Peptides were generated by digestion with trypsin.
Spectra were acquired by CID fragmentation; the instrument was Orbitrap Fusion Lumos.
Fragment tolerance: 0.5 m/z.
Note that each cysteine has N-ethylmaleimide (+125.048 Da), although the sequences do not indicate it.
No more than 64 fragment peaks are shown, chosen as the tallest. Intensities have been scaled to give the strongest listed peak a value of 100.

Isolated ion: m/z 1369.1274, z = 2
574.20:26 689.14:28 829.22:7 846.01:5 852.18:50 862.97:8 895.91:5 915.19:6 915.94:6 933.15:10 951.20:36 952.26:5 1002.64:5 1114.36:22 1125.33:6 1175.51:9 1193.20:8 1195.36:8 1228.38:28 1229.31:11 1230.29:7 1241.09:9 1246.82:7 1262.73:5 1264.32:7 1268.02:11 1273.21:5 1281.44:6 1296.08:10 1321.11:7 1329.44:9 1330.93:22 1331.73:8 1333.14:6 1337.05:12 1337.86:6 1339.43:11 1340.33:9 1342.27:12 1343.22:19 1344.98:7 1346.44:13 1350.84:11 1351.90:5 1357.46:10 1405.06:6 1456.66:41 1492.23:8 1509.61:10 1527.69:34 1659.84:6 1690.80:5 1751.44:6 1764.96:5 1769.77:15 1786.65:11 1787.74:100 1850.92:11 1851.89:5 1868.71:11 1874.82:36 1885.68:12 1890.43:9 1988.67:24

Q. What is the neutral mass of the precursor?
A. Taking the proton mass 1.00728 off the m/z and then multiplying by 2 gives 2736.240 Da.

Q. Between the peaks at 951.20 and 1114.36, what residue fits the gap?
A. The match is tyrosine (Y): gap 163.16, residue mass 163.06.

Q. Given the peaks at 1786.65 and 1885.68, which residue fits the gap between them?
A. With a residue mass of 99.07, valine (V) matches the gap of 99.03.

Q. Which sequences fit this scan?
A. TTGNNNFNSPYAVENYVYDATNIR
Assignment confidence: 0.99

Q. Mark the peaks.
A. 574.20 -> y5; 689.14 -> y6; 852.18 -> y7; 933.15 -> b9-17; 951.20 -> y8; 952.26 -> y8 iso1; 1114.36 -> y9; 1125.33 -> y19^2; 1193.20 -> b11-17; 1228.38 -> y10; 1229.31 -> y10 iso1; 1264.32 -> b12-17; 1268.02 -> y22^2; 1281.44 -> b12; 1339.43 -> y11-18; 1340.33 -> y11-18 iso1; 1357.46 -> y11; 1456.66 -> y12; 1509.61 -> b14; 1527.69 -> y13; 1690.80 -> y14; 1769.77 -> y15-18 or b16-17; 1786.65 -> b16; 1787.74 -> y15; 1868.71 -> b17-17; 1874.82 -> y16; 1885.68 -> b17; 1988.67 -> y17

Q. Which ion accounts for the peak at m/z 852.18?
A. The peak at m/z 852.18 is y7: the last 7 residues (YDATNIR), charge 1+.

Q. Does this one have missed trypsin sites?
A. No, none.